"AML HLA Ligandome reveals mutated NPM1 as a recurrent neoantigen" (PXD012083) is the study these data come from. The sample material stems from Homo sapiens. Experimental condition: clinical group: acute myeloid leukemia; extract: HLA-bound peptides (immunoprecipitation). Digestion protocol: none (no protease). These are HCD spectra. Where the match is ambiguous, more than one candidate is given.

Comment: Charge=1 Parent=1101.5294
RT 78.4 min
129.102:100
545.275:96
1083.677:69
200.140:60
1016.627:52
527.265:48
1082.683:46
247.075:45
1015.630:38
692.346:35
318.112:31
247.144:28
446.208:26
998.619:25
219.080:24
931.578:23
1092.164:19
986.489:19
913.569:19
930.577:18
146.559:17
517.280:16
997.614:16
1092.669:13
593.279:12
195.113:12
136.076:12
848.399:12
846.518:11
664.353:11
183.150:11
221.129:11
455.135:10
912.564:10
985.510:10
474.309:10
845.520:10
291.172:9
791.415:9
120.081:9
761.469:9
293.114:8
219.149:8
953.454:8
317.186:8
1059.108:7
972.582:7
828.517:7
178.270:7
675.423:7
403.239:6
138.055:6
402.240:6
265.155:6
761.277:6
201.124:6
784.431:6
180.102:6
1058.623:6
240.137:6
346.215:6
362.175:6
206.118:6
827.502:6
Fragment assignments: 784.43 [y6], 247.08 [b2 +DM], 318.11 [b3 +A], 446.21 [b4 +K], 545.28 [b5 +V], 692.35 [b6 +F], 791.42 [b7 +V], 293.11 [y2-H2O], 527.27 [b5-H2O], 219.08 [a2], 517.28 [a5], 664.35 [a6], 346.22 [int(VFV)], 474.31 [int(KVFV)], 120.08 [F immonium], 136.08 [Y immonium]
Peptide: DMAKVFVEY
Est. probability: 99%
Precursor error: +0.8 ppm
Matched intensity: 32%
Bond coverage: 6 of 8
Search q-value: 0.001
Order not fixed by the main ion series: D1-M2, E8-Y9